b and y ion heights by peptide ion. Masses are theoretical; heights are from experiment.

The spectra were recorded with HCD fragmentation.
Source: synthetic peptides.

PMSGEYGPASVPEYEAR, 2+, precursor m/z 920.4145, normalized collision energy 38
175.12 / 230 <y1>
229.10 / 420 <b2>
246.16 / 410 <y2>
316.13 / 250 <b3>
373.15 / 140 <b4>
375.20 / 40 <y3>
502.20 / 270 <b5>
538.26 / 270 <y4>
665.26 / 70 <b6>
667.30 / 40 <y5>
722.28 / 20 <b7>
764.36 / 1000 <y6>
819.33 / 10 <b8>
863.43 / 180 <y7>
890.37 / 10 <b9>
950.46 / 310 <y8>
1021.49 / 100 <y9>
1118.55 / 750 <y10>
1175.57 / 840 <y11>
1338.63 / 460 <y12>
1467.68 / 40 <y13>
1524.70 / 90 <y14>
1611.73 / 150 <y15>
1742.77 / 20 <y16>

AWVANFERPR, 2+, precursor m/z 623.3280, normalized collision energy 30
175.12 / 130 <y1>
258.12 / 1000 <b2>
272.17 / 270 <y2>
357.19 / 290 <b3>
409.72 / 40 <y6(2+)>
428.27 / 280 <y3>
445.24 / 120 <y7(2+)>
494.77 / 280 <y8(2+)>
542.27 / 50 <b5>
557.32 / 110 <y4>
587.81 / 210 <y9(2+)>
689.34 / 40 <b6>
704.38 / 90 <y5>
818.43 / 150 <y6>
889.46 / 370 <y7>
974.48 / 170 <b8>
988.53 / 220 <y8>
1071.54 / 40 <b9>

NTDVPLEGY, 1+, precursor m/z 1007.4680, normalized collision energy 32
182.08 / 230 <y1>
216.10 / 710 <b2>
239.10 / 70 <y2>
331.12 / 500 <b3>
368.15 / 180 <y3>
430.19 / 110 <b4>
481.23 / 80 <y4>
527.25 / 50 <b5>
578.28 / 1000 <y5>
640.33 / 10 <b6>
677.35 / 40 <y6>

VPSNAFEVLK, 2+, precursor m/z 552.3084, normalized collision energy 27
147.11 / 40 <y1>
197.13 / 50 <b2>
260.20 / 20 <y2>
359.27 / 20 <y3>
488.31 / 10 <y4>
502.77 / 1000 <y9(2+)>
635.38 / 30 <y5>
706.41 / 30 <y6>
745.35 / 20 <b7>
820.46 / 60 <y7>
844.42 / 20 <b8>
907.49 / 200 <y8>
1004.54 / 90 <y9>

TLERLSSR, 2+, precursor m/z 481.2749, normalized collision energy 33
175.12 / 1000 <y1>
215.14 / 539 <b2>
262.15 / 96 <y2>
309.69 / 711 <y5(2+)>
344.18 / 58 <b3>
349.18 / 250 <y3>
374.21 / 135 <y6(2+)>
430.75 / 115 <y7(2+)>
462.27 / 500 <y4>
500.28 / 173 <b4>
613.37 / 77 <b5>
700.40 / 212 <b6>
747.41 / 96 <y6>
787.43 / 250 <b7>